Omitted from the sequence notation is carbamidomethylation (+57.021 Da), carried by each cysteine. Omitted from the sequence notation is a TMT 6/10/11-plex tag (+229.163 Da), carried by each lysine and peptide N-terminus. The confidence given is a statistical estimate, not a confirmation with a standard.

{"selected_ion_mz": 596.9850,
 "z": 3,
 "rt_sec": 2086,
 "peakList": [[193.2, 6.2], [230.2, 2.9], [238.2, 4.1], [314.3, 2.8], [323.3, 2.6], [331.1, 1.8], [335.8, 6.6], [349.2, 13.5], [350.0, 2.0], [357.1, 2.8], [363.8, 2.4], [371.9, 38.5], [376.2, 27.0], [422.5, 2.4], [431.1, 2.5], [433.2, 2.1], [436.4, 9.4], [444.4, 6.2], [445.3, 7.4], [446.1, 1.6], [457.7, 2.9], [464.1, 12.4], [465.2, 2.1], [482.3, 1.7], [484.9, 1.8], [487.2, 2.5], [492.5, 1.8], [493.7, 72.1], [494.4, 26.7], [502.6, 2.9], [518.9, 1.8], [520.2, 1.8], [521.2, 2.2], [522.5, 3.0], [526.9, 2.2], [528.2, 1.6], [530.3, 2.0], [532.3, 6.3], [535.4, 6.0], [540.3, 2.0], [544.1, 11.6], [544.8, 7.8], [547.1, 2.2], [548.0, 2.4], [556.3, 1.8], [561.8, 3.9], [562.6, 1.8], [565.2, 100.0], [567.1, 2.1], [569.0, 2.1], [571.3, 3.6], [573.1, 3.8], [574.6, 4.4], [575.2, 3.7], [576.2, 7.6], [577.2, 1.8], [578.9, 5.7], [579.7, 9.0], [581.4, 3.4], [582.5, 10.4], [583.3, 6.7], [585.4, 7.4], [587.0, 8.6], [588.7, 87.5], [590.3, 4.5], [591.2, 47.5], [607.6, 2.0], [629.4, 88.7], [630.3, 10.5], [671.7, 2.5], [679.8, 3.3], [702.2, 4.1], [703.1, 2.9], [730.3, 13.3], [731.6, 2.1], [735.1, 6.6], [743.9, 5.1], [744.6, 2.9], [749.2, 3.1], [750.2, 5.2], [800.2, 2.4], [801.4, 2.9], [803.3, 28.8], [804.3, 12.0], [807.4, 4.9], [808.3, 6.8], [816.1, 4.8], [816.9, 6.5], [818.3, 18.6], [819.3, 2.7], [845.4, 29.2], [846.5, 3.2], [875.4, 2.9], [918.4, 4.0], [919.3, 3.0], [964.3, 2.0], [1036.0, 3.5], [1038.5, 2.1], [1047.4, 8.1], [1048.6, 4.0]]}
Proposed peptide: RIQDEDTIGTQQR
Certainty: 0.99
Modifications: only the fixed ones
Formula: C70[13C]4H126N23[15N]O27
Theoretical neutral mass: 1787.9329 Da
Error: +0.2 ppm
Explained intensity: 35%
Backbone bonds with an ion: 5 of 12
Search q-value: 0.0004
From protein: R3H domain containing 1 (R3hdm1, E9Q9Q2)
Protein positions: 314-326
Neutral mass: 1787.933 Da
Residues the ladder does not order: R1-D4, I8-G9, T10-R13
Annotated peaks: y4 = 532.3, y7 = 803.3, y8 = 918.4, y9 = 1047.4, b4++ = 371.9, b5++ = 436.4, b6++ = 493.7, b7++ = 544.1, b9++ = 629.4, precursor-H2O+++ = 591.2, y7 M+1 = 804.3, y9 M+1 = 1048.6

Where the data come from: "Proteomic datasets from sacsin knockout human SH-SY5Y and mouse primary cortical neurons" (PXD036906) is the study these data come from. Sample origin: Mus musculus. Cleavage enzyme: trypsin. The fragments were produced by CID. Low-resolution MS/MS; allow 0.5 m/z on fragment masses.